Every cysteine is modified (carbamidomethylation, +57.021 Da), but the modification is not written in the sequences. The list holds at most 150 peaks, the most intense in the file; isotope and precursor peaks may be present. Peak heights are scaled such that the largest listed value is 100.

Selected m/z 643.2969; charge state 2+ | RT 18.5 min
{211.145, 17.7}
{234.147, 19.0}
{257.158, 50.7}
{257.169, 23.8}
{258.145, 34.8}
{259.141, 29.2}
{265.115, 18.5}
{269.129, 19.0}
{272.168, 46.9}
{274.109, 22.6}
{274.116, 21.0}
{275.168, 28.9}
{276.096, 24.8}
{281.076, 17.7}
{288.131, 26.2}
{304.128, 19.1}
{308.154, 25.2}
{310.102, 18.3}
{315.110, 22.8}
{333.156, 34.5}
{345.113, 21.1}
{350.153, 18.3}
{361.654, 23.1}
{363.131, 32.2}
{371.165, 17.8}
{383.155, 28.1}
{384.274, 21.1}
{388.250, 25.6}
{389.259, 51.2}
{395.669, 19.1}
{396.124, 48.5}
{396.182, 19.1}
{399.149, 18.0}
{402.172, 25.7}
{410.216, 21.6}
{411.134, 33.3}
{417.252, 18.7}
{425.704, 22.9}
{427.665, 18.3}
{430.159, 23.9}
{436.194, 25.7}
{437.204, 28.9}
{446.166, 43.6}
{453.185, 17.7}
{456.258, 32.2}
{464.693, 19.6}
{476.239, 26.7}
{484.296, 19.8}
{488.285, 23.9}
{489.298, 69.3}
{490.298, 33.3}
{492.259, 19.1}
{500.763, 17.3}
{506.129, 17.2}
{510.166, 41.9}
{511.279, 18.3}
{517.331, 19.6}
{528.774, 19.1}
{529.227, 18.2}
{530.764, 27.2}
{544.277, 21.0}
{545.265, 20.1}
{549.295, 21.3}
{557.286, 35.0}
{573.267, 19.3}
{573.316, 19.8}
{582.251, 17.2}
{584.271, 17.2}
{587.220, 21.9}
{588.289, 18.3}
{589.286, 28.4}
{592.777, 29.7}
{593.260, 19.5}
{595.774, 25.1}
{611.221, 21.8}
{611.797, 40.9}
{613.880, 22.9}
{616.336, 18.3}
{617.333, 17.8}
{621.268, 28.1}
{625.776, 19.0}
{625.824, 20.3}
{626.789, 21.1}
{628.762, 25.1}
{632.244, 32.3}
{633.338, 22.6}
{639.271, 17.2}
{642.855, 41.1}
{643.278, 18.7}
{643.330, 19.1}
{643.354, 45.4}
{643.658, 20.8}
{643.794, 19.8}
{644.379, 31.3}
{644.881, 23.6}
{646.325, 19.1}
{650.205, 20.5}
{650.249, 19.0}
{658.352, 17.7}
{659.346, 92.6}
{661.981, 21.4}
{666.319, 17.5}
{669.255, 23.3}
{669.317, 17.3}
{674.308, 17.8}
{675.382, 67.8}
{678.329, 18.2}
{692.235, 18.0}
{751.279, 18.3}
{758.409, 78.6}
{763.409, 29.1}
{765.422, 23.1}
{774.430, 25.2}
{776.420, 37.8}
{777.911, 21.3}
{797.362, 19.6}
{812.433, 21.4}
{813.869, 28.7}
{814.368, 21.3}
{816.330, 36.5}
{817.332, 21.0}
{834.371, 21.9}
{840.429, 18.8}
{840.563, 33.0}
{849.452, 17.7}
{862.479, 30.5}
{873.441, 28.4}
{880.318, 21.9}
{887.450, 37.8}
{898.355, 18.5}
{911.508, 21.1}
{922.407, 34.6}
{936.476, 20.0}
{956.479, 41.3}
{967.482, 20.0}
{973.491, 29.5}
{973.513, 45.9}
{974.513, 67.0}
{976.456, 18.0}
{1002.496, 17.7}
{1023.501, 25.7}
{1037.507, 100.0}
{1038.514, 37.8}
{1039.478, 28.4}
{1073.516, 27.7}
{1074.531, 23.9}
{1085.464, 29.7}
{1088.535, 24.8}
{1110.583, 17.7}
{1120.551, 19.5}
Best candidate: TM[Oxidation]M[Oxidation]NTWTLQK [0.99]
PTMs: oxidation on M2 and oxidation on M3
Elemental formula: C54H88N14O18S2
Error: -3.9 ppm
Matched intensity: 23%
Peaks accounted for: y8 at 1037.507, y6-H2O at 758.409, y4 at 489.298, y5 at 675.382, y2-H2O at 257.158, b3 at 396.124, y8-CH4SO at 973.513, b4-CH4SO at 446.166, b4 at 510.166, y6 at 776.420, y8 isotope at 1038.514, y2-NH3 at 258.145, y4 isotope at 490.298, internal-M[Oxidation]NT at 363.131, y9++ at 592.777, y2 at 275.168, y7-NH3 at 873.441, y3 at 388.250, b7-H2O at 880.318, b5 at 611.221, b7 at 898.355, y5-NH3 at 658.352, y9-NH3++ at 584.271
Looks chimeric with: VNADEVGGEALGR [z=2] - b5 at 529.227, y7 at 659.346, y9 at 887.450, y11 at 1073.516

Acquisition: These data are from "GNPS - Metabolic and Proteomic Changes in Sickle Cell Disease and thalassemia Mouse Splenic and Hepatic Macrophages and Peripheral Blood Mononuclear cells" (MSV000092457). The sample material stems from Mus musculus. Sample details: material: spleen macrophages; health: beta-thalassemia; genotype: Hbbth3/+ (heterozygous beta1/beta2 globin deletion). Protein digestion was performed with trypsin. MS/MS acquired on timsTOF Pro 2.